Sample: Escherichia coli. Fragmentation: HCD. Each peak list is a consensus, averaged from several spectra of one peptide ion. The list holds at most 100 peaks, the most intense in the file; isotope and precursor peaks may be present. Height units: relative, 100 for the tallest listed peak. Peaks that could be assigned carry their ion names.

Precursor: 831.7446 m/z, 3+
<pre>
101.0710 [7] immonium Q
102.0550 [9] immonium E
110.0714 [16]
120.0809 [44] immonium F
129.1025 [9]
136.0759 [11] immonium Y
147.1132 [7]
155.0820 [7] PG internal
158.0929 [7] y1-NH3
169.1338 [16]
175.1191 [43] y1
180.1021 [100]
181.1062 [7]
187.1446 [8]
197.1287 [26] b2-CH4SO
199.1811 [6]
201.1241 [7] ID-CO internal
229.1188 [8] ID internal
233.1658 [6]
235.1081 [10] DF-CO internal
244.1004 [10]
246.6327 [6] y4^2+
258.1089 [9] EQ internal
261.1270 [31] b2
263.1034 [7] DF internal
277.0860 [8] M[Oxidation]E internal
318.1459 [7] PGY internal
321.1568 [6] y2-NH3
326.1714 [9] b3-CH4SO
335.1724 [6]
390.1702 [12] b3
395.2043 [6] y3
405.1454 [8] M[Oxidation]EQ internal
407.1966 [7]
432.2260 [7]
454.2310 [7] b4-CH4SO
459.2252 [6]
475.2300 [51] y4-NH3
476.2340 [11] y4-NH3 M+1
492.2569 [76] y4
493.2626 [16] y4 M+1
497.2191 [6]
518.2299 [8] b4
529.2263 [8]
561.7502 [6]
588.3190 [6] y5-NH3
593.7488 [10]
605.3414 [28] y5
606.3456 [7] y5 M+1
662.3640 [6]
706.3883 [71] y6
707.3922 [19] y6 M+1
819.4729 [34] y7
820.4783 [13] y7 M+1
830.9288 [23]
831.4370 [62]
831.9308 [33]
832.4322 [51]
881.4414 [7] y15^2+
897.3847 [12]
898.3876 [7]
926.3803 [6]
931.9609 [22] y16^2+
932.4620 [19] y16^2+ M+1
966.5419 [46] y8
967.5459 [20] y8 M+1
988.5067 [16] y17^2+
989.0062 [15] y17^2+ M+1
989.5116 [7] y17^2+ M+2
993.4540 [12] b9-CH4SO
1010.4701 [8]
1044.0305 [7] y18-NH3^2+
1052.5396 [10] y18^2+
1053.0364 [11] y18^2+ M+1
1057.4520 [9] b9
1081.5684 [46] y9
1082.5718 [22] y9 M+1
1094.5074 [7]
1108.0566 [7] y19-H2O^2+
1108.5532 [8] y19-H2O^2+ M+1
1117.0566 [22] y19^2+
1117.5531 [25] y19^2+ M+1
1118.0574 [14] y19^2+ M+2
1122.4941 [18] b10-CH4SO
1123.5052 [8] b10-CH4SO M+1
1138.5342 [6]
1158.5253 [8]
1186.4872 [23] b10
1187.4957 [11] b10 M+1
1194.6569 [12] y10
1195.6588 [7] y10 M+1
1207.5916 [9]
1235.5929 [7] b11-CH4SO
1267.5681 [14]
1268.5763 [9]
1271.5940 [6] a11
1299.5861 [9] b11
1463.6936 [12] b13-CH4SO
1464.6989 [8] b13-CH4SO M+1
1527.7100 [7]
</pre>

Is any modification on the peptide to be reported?
Yes. Mods: oxidation on M2 and a sodium ion in place of a proton on D9.

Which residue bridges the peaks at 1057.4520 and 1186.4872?
A residue mass of 129.0426, that of glutamate (E), matches the observed gap of 129.0352.

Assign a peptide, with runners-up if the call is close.
LM[Oxidation]EQITTSDELIDFLTLPGYR + a sodium ion in place of a proton (+21.982 Da) (site open)
ID confidence: secure
Also possible: none

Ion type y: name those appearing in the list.
y1, y3, y4, y5, y6, y7, y8, y9, y10, y15, y16, y17, y18 and y19.

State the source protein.
Malate synthase A (aceB, P08997), residues 510 to 530.

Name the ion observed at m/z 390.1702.
m/z 390.1702 = b3; the first 3 residues (LME), charge 1+.